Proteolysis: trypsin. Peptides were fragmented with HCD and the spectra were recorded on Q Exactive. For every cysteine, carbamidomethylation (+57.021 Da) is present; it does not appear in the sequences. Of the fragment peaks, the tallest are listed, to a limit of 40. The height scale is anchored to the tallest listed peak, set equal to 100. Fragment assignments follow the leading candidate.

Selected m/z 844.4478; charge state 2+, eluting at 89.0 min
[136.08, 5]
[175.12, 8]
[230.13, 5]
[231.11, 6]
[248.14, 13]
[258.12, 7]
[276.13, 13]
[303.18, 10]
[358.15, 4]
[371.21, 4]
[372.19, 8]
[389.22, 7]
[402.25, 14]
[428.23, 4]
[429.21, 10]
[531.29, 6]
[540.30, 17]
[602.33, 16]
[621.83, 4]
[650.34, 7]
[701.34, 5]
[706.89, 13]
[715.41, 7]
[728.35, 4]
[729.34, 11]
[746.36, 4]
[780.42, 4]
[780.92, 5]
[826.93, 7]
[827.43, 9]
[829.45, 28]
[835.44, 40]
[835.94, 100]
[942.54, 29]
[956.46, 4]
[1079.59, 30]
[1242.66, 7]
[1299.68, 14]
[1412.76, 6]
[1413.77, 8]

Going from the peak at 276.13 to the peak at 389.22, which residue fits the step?
The residue matching the gap of 113.09 is leucine or isoleucine (L/I), residue mass 113.08.

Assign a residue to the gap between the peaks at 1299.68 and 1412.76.
A residue mass of 113.08, that of leucine or isoleucine (L/I), matches the observed gap of 113.08.

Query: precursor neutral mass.
Applying (m/z − 1.00728) × 2 yields 1686.881 Da.

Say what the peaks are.
175.12: y1
303.18: y3
402.25: y4
531.29: y5
602.33: y6
715.41: y7
829.45: y8
942.54: y9
1079.59: y10
540.30: y10++
1242.66: y11
621.83: y11++
1299.68: y12
650.34: y12++
1412.76: y13
706.89: y13++
780.42: y14++
276.13: b2
389.22: b3
746.36: b6
258.12: b2-H2O
371.21: b3-H2O
372.19: b3-NH3
428.23: b4-H2O
429.21: b4-NH3
728.35: b6-H2O
729.34: b6-NH3
956.46: b8-NH3
248.14: a2
835.44: p-H2O++
835.94: p-NH3++
358.15: GYH internal
136.08: imm Y
780.92: y14++ isotope
1413.77: y13 isotope

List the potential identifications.
QFLGYHLNIAEVGAR
Est. probability: 99%

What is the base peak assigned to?
Identity of m/z 835.94: p-NH3++ - the whole peptide after loss of ammonia.

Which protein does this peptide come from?
Vitellogenin (NEMVEDRAFT_v1g205229, A7S177), residues 753 to 767.

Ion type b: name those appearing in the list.
b2, b3 and b6.

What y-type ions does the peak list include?
y1, y3, y4, y5, y6, y7, y8, y9, y10, y11, y12, y13 and y14.